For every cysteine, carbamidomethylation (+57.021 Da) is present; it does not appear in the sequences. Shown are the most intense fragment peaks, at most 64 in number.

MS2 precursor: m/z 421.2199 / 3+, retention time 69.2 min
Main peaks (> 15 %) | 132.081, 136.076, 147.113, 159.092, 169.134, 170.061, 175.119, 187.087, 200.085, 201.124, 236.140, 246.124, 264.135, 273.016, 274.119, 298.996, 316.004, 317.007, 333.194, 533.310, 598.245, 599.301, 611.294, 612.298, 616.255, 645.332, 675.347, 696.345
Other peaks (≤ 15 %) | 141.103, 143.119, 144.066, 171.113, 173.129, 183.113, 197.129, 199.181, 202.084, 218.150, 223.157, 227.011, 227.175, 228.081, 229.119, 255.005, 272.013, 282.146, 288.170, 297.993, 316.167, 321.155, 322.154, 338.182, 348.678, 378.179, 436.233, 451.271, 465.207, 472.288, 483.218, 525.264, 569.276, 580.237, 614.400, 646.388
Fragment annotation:
mz,ion
144.066,a1
147.113,y1
159.092,immonium W
282.146,b2-18
316.167,y2-17
333.194,y2
483.218,b4-18
533.310,y4
598.245,b5-18
616.255,b5
646.388,y5
Peptide: (+42.01)-EKNSDLISWK (unlikely, 25%); else EK(+42.01)NSDLISWK (unlikely, 10%)
The fragments leave the site open.
Neutral mass: 1260.638 Da

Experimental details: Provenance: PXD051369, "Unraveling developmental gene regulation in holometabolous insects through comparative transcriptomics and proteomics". The analysed material came from Bombyx mori. Sample details: material: whole animal; time: egg, freshly laid (white); stage: egg. Peptides were produced with trypsin as the protease. Setup: Orbitrap Exploris 480, HCD.